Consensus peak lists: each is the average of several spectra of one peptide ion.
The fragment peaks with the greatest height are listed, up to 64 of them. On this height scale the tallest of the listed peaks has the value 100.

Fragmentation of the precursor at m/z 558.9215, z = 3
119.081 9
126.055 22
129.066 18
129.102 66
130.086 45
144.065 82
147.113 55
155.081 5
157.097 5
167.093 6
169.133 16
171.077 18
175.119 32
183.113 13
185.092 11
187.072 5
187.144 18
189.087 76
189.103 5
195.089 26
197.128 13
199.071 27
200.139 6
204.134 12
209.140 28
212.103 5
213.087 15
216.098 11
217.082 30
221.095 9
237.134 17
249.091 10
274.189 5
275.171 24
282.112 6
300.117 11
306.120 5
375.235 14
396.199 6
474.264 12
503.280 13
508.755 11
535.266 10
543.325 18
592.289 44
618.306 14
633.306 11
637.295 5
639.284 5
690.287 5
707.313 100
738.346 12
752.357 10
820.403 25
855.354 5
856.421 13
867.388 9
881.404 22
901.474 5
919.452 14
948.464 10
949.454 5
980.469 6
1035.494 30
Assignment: DTTQGHSQIN[Deamidated]GC[Carbamidomethyl]TVR [high]
Molecular formula: C65H107N23O27S
Theoretical neutral mass: 1673.7427 Da
Explained intensity: 36%
Protein: Tryptophanase (tnaA, P0A853)
Species: Escherichia coli
Residues the ladder does not order: D1-T2, T3-H6
Fragment matches: y1 = 175.12, a2 = 189.09, b2-H2O = 199.07, b2 = 217.08, y2 = 274.19, b3-H2O = 300.12, y3 = 375.24, y4 = 535.27, y5 = 592.29, y6-NH3 = 690.29, y6 = 707.31, y7 = 820.40, b8 = 855.35, y8 = 948.46, y8 isotope = 949.45, y9 = 1035.49

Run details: The analysed material came from Escherichia coli. Fragmentation was done with HCD.